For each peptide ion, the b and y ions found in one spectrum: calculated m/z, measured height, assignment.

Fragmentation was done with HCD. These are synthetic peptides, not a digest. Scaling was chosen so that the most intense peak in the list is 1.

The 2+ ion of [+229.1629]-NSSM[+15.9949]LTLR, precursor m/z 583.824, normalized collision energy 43
175.119|1.000 "y1"; 288.203|0.210 "y2"; 344.213|0.240 "b1";
389.251|0.080 "y3"; 431.245|0.140 "b2"; 502.335|0.110 "y4";
518.277|0.330 "b3"; 665.313|0.120 "b4"; 778.397|0.030 "b5"

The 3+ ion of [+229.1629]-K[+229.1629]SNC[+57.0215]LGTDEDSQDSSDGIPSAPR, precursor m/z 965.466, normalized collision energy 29
175.119|0.040 "y1"; 264.150|0.010 "y5++"; 272.172|0.160 "y2";
294.218|0.030 "b1++"; 337.734|0.010 "b2++"; 343.209|0.070 "y3";
394.755|0.060 "b3++"; 430.241|0.060 "y4"; 474.770|0.220 "b4++";
527.294|1.000 "y5"; 531.312|0.220 "b5++"; 559.823|0.170 "b6++";
587.428|0.070 "b1"; 610.347|0.110 "b7++"; 640.378|0.030 "y6";
667.861|0.570 "b8++"; 674.460|0.010 "b2"; 697.399|0.690 "y7";
732.382|0.180 "b9++"; 788.503|0.060 "b3"; 789.895|0.560 "b10++";
812.426|0.090 "y8"; 833.411|0.140 "b11++"; 897.441|0.110 "b12++";
899.458|0.130 "y9"; 948.534|0.050 "b4"; 954.954|0.270 "b13++";
986.490|0.400 "y10"; 998.470|0.070 "b14++"; 1041.986|0.020 "b15++";
1061.618|0.070 "b5"; 1099.500|0.180 "b16++"; 1101.517|0.240 "y11";
1118.639|0.050 "b6"; 1128.010|0.190 "b17++"; 1184.552|0.140 "b18++";
1219.687|0.030 "b7"; 1229.576|0.080 "y12"; 1312.113|0.020 "b21++";
1316.608|0.260 "y13"; 1334.714|0.060 "b8"; 1360.640|0.050 "b22++";
1431.635|0.090 "y14"; 1463.756|0.020 "b9"; 1560.677|0.090 "y15";
1578.783|0.040 "b10"; 1675.704|0.050 "y16"; 1776.752|0.020 "y17";
1833.773|0.040 "y18"

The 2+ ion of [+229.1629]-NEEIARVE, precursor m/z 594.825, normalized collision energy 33
148.060|0.080 "y1"; 247.129|0.160 "y2"; 344.213|0.140 "b1";
358.701|0.020 "y6++"; 403.230|0.030 "y3"; 471.764|1.000 "b6++";
473.256|0.200 "b2"; 474.267|0.110 "y4"; 521.298|0.320 "b7++";
587.351|0.270 "y5"; 602.298|0.480 "b3"; 715.382|0.280 "b4";
716.394|0.220 "y6"; 786.419|0.140 "b5"; 845.436|0.060 "y7"

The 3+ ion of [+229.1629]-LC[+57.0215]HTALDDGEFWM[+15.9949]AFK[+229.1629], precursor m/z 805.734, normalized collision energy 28
320.676|0.020 "b3++"; 343.254|0.010 "b1"; 371.212|0.130 "y4++";
376.276|0.320 "y1"; 406.718|0.110 "b5++"; 463.260|0.080 "b6++";
464.252|0.180 "y5++"; 503.285|0.020 "b2"; 520.773|0.170 "b7++";
523.344|0.480 "y2"; 537.786|0.060 "y6++"; 578.287|0.220 "b8++";
594.381|0.660 "y3"; 606.798|0.170 "b9++"; 640.344|0.060 "b3";
671.319|1.000 "b10++"; 741.417|0.460 "y4"; 744.853|0.670 "b11++";
745.845|0.100 "y10++"; 812.429|0.070 "b5"; 837.905|0.190 "y12++";
911.411|0.210 "b13++"; 925.513|0.040 "b6"; 927.496|0.170 "y5";
946.929|0.080 "b14++"; 1040.540|0.030 "b7"; 1074.564|0.060 "y6";
1155.567|0.030 "b8"; 1212.588|0.010 "b9"; 1260.628|0.020 "y8";
1341.631|0.080 "b10"; 1488.699|0.050 "b11"; 1490.682|0.020 "y10"

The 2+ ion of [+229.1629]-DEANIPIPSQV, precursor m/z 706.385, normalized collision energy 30
246.145|0.160 "y2"; 333.177|0.090 "y3"; 345.197|0.070 "b1";
430.230|1.000 "y4"; 474.240|0.020 "b2"; 543.314|0.020 "y5";
545.277|0.040 "b3"; 640.366|0.090 "y6"; 659.320|0.280 "b4";
772.404|0.660 "b5"; 869.457|0.190 "b6"; 982.541|0.810 "b7"

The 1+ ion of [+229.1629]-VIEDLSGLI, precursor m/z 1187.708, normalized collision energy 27
329.239|0.220 "b1"; 442.323|0.240 "b2"; 571.365|0.250 "b3";
686.392|0.790 "b4"; 799.476|0.570 "b5"; 859.477|0.030 "y8";
886.508|0.490 "b6"; 943.530|0.420 "b7"; 1056.614|1.000 "b8"

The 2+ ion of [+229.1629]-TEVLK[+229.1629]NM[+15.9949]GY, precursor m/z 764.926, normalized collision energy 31
331.218|0.400 "b1"; 460.260|0.820 "b2"; 500.181|0.050 "y4";
515.339|0.880 "b5++"; 559.329|0.700 "b3"; 572.361|1.000 "b6++";
645.878|0.530 "b7++"; 672.413|0.600 "b4"; 674.389|0.380 "b8++";
857.439|0.280 "y5"; 970.523|0.320 "y6"; 1029.671|0.190 "b5";
1069.591|0.320 "y7"; 1198.634|0.240 "y8"